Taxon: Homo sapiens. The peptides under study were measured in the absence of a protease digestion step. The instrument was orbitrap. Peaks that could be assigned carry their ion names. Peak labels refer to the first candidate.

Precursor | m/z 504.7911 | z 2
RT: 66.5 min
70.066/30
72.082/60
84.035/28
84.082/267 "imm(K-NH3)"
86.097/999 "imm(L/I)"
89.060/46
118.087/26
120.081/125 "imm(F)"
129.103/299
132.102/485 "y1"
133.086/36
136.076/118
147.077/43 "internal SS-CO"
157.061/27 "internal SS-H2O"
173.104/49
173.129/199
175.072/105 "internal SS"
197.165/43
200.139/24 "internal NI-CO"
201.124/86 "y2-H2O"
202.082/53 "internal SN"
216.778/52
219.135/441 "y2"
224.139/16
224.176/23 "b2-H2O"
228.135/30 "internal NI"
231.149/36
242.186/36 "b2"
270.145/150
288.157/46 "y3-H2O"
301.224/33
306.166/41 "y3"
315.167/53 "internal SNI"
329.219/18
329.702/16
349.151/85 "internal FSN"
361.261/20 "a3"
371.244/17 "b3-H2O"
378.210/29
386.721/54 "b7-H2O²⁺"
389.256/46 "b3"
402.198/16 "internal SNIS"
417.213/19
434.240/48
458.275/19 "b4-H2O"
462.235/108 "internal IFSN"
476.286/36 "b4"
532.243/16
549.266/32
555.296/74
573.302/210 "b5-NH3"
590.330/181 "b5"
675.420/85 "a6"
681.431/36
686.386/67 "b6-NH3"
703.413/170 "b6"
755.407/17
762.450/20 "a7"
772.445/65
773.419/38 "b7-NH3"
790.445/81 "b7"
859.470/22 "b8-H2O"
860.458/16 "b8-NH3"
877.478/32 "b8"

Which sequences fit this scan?
KIFSNISSI - 0.99

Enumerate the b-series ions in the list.
b2, b3, b4, b5, b6, b7 and b8.

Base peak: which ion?
The annotation at m/z 86.097 is imm(L/I), which stands for the immonium ion of leucine or isoleucine.

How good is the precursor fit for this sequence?
The error is +2.5 ppm, given a calculated m/z of 504.7898.